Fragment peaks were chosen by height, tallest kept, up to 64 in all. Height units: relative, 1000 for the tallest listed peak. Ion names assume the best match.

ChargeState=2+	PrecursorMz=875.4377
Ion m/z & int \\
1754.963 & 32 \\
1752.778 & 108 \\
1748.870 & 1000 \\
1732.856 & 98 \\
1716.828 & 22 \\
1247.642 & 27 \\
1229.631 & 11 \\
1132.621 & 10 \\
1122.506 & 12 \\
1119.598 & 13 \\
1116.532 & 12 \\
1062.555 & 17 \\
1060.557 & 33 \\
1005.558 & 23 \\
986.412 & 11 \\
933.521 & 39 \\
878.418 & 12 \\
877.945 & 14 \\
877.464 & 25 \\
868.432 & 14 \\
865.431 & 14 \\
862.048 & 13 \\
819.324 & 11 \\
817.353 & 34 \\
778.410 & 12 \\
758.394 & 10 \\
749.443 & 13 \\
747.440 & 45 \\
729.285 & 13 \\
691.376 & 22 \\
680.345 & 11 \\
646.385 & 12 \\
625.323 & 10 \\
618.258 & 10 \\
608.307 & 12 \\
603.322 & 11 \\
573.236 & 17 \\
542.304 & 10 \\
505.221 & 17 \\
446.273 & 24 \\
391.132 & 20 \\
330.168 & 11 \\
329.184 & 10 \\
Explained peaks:
b3 391.132
y3 446.273
b5 618.258
y5 646.385
b6-NH3 729.285
y6 747.440
b7 817.353
y7 933.521
b8-NH3 986.412
y9 1132.621
y10-NH3 1229.631
Sequence: C[+57.0215]TELNQAWTSLGK[+86.0368]R
Assignment confidence: 40%
Neutral mass: 1748.861 Da

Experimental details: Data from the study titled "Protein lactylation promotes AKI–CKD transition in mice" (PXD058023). Taxonomy: Mus musculus. Conditions of this sample: material: kidney. The proteins had been digested by trypsin. For these measurements the instrument was timsTOF Pro. Note that fragments of known charge are reported as if singly charged.